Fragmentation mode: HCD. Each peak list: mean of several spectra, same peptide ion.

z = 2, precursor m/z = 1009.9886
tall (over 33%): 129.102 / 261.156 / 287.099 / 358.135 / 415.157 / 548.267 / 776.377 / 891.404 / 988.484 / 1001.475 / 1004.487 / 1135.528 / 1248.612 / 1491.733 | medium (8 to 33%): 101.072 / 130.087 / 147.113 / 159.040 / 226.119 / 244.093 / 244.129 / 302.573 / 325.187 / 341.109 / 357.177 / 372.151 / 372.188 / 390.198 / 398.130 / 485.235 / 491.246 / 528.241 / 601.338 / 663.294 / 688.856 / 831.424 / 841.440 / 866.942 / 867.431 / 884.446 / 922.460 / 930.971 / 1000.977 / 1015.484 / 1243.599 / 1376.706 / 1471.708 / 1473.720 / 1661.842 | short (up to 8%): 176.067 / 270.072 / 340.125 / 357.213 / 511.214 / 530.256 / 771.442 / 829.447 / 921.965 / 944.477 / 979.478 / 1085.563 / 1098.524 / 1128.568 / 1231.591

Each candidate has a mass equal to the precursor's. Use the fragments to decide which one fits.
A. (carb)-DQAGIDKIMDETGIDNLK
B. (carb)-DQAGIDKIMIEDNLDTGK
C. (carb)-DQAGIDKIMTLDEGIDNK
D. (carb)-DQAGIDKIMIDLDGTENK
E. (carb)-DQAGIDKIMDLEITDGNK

Candidate D: (carb)-DQAGIDKIMIDLDGTENK. Series b and y, matched ions: 18 for A, 20 for B, 20 for C, 28 for D and 21 for E.

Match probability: 99%
Identified fragments:
101.072,imm. Q
129.102,y1-18
130.087,y1-17
147.113,y1
159.040,b1
244.093,int(EN)
244.129,y2-17
261.156,y2
270.072,b2-17
287.099,b2
340.125,b3-18
341.109,b3-17
357.177,int(AGID)
357.213,int(IDK)
358.135,b3
372.188,y3-18
390.198,y3
398.130,b4-17
415.157,b4
491.246,y4
511.214,b5-17
528.241,b5
530.256,y5-18
548.267,y5
663.294,y6
688.856,y12^2+
776.377,y7
831.424,y15^2+
866.942,y16^2+
867.431,y16^2+ isotope
884.446,b8
891.404,y8
921.965,y17-18^2+
922.460,y17-17^2+
930.971,y17^2+
1000.977,precursor-18^2+
1001.475,precursor-17^2+
1004.487,y9
1015.484,b9
1128.568,b10
1135.528,y10
1231.591,y11-17
1243.599,b11
1248.612,y11
1376.706,y12
1471.708,b13
1473.720,y13-18
1491.733,y13
1661.842,y15